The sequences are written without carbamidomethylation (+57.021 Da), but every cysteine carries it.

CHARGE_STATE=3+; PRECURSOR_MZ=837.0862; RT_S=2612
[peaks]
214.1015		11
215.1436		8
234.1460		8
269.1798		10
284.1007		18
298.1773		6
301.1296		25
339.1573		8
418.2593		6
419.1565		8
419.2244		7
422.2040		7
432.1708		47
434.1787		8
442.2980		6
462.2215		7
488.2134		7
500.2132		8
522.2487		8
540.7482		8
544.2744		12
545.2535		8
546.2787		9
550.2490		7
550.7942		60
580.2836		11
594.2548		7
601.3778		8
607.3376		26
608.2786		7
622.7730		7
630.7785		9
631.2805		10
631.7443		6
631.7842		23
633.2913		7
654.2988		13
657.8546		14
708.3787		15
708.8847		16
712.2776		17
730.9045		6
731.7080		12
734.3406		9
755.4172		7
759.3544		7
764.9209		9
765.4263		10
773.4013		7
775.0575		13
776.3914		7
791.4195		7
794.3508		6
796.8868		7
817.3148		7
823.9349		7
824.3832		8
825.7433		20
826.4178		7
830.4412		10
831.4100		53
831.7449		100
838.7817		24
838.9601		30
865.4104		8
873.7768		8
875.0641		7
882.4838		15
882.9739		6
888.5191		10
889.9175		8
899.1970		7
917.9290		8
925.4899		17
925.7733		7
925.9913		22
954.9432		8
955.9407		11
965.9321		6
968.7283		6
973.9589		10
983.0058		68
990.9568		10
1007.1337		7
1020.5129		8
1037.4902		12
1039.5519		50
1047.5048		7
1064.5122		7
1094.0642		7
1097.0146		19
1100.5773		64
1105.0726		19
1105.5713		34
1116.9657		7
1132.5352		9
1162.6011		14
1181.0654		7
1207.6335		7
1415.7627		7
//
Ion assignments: {"y5": 601.3778, "y7": 888.5191, "y9": 1100.5773, "y9++": 550.7942, "y10++": 607.3376, "y11++": 657.8546, "y12": 1415.7627, "y12++": 708.3787, "y13++": 764.9209, "y16++": 925.4899, "y17++": 983.0058, "y18++": 1039.5519, "y19++": 1105.0726, "y20+++": 775.0575, "b2": 301.1296, "b3": 432.1708, "b4": 545.2535, "b2-NH3": 284.1007, "b7-NH3": 817.3148, "p-NH3+++": 831.4100, "internal-PDTW": 500.2132, "y12++ isotope": 708.8847, "y13++ isotope": 765.4263, "p-NH3+++ isotope": 831.7449, "y16++ isotope": 925.9913, "y19++ isotope": 1105.5713}
Putative peptide: WNMIDSSFITTLPDTWAINKR
Reliability: 0.99
Modifications: none; Elemental formula: C114H173N29O33S; Calculated mass: 2508.2471 Da; Intensity explained: 51%; Cleavages seen: 12 of 20; Measured neutral mass: 2508.237 Da

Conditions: The sample was sourced from Flavobacterium sp. F52. Whole-cell proteomics of Flavobacterium strains grown on xyloglucan versus glucose as sole carbon source to identify the machinery for xyloglucan utilisation. Triplicate cultures were compared by label-free quantification, revealing an induced polysaccharide utilisation locus (XyGUL). Enzyme used for proteolysis: trypsin. Instrument: Orbitrap Fusion.